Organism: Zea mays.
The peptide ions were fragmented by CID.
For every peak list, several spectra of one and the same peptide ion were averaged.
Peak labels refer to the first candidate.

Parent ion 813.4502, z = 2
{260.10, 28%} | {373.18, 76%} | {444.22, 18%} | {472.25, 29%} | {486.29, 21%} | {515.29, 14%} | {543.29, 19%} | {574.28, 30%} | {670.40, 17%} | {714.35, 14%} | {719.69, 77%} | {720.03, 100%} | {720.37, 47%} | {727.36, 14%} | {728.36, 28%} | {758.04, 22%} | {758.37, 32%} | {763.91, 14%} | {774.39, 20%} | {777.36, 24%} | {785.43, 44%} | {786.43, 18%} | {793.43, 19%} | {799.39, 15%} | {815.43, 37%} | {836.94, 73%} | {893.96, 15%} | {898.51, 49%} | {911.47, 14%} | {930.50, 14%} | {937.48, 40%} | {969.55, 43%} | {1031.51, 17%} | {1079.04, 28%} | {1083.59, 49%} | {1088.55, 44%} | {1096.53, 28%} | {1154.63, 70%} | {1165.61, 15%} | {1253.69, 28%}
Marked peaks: y(4) = 486.29; y(6) +AL = 670.40; y(7) +D = 785.43; y(8) +I = 898.51; y(9) +A = 969.55; y(10) +N = 1083.59; y(11) +A = 1154.63; y(12) +V = 1253.69; y(14)²⁺ +C(cam)L = 763.91; b(2) +VC(cam) = 260.10; b(3) +L = 373.18; b(4) +V = 472.25; b(5) +A = 543.29; b(7) +NA = 728.36; a(5) = 515.29; internal-C(cam)LVA = 444.22; y(7)+i = 786.43
Peptide: VC(cam)LVANAIDALELPK (prob. 99%)
Chemical formula: C72H124N18O22S
Theoretical neutral mass: 1624.8858 Da
Share of listed intensity explained: 43%
Cleavages seen: 10 of 14
Residues the ladder does not order: A10-L11, E12-K15